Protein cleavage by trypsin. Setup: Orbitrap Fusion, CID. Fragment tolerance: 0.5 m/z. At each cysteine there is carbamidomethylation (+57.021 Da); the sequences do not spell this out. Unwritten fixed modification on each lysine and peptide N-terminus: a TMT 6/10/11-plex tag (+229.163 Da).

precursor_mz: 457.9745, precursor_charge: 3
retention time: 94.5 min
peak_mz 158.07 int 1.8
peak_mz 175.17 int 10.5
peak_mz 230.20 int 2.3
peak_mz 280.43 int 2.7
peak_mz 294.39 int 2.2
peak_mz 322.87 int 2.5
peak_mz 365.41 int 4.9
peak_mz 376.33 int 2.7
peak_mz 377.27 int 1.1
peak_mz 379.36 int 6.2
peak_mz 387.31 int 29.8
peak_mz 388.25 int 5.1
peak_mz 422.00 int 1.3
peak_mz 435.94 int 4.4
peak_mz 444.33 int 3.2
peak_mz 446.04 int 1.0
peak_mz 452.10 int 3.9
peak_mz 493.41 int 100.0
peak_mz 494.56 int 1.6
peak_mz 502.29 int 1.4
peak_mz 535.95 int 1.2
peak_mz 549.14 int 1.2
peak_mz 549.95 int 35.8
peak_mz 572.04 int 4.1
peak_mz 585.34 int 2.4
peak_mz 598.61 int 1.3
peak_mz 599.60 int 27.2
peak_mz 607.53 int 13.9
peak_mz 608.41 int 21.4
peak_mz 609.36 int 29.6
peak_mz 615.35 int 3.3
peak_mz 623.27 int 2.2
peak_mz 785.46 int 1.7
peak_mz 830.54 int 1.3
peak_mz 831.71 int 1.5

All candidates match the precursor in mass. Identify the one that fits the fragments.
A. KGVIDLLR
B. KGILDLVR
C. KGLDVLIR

B fits best.

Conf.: 90%
Next best: KAVLDIVR [10%]
Peak labels for the first candidate:
493.41 → b5^2
549.95 → b6^2
387.31 → y3
599.60 → b7^2
175.17 → y1
379.36 → b3^2
388.25 → y3 M+1
435.94 → b4^2
452.10 → p-H2O^3
615.35 → y5
322.87 → b2^2
294.39 → b1^2
785.46 → y7
502.29 → y4